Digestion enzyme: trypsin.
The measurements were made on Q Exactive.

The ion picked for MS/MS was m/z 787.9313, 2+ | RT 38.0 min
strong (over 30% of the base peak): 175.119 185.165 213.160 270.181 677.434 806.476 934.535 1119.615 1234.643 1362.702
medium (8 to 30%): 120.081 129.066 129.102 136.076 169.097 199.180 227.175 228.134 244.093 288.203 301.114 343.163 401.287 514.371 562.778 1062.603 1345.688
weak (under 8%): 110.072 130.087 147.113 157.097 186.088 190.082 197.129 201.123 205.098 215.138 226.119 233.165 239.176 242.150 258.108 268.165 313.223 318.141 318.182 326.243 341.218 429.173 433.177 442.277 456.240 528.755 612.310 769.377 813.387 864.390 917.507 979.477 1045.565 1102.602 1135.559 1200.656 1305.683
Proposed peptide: LVGADGQQEYLLLR (almost certain)
Modifications: none
Share of listed intensity explained: 79%
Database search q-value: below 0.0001
Stretches of unproven order: L1-V2
Fragment assignments:
int(GA) 129.066
int(VG-CO) 129.102
immonium Y 136.076
int(VG) 157.097
y1 175.119
a2 185.165
int(GQ) 186.088
int(LL-CO) 199.180
b2 213.160
int(LL) 227.175
int(VGA) 228.134
int(GAD) 244.093
int(QE) 258.108
b3 270.181
y2 288.203
int(DGQ) 301.114
a4 313.223
b4 341.218
int(VGAD) 343.163
y3 401.287
int(DGQQ) 429.173
y4 514.371
y5 677.434
b8 769.377
y6 806.476
y7-NH3 917.507
y7 934.535
y8-NH3 1045.565
y8 1062.603
y9 1119.615
y10 1234.643
y11 1305.683
y12 1362.702